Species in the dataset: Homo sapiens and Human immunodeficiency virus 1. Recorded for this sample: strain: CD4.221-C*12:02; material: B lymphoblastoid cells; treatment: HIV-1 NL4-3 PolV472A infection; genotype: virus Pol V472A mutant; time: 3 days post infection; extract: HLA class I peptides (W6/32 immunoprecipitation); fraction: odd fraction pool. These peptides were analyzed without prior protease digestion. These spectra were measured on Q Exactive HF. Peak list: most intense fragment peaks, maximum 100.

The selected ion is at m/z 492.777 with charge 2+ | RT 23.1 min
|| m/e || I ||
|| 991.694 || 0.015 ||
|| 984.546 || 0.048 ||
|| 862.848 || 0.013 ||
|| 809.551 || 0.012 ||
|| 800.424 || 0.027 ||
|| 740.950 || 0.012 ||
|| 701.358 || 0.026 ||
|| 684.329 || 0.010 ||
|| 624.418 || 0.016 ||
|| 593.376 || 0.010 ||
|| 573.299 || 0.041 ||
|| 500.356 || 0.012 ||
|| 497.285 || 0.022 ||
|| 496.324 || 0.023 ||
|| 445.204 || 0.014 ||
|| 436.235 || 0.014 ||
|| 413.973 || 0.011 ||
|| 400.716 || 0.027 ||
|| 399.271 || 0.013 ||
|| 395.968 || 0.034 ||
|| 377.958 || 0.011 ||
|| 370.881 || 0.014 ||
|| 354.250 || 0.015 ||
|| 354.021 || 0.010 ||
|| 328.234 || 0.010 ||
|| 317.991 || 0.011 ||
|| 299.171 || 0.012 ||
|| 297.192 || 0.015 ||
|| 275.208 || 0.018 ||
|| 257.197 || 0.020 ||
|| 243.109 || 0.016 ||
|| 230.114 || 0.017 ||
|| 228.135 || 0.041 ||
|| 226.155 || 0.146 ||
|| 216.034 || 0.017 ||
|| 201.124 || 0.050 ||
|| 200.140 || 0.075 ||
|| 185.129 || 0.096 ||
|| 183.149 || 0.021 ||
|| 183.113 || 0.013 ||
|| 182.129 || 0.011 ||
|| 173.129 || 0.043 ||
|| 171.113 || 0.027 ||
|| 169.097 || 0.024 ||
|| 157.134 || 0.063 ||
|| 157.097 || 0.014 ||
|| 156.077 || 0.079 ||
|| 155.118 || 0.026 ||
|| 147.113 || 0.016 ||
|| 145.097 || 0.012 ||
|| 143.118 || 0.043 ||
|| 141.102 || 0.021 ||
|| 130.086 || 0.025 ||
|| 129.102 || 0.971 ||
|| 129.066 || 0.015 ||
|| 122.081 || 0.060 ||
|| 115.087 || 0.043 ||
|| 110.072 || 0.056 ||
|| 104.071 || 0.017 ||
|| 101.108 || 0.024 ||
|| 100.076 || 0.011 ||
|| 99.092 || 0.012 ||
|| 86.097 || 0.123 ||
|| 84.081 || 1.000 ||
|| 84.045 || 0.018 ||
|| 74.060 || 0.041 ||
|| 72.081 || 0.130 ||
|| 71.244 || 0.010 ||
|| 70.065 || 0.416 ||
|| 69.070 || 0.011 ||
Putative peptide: IAVQKTTSH
Probability correct: 99%
Molecular formula: C42H73N13O14 | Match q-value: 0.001 | Species: Homo sapiens | Observed mass: 983.539 Da | Residues whose order the peaks leave open: none
Annotation:
- imm K-NH3, 84.081
- imm V, 72.081
- imm L/I, 86.097
- b2, 185.129
- y1, 156.077
- a2, 157.134
- imm H, 110.072
- prec, 984.546
- y5, 573.299
- imm T, 74.060
- y7++, 400.716
- y7, 800.424
- y6, 701.358
- imm K, 101.108
- imm Q-NH3, 84.045
- y2, 243.109
- y4, 445.204
- y8++, 436.235
- y6-NH3, 684.329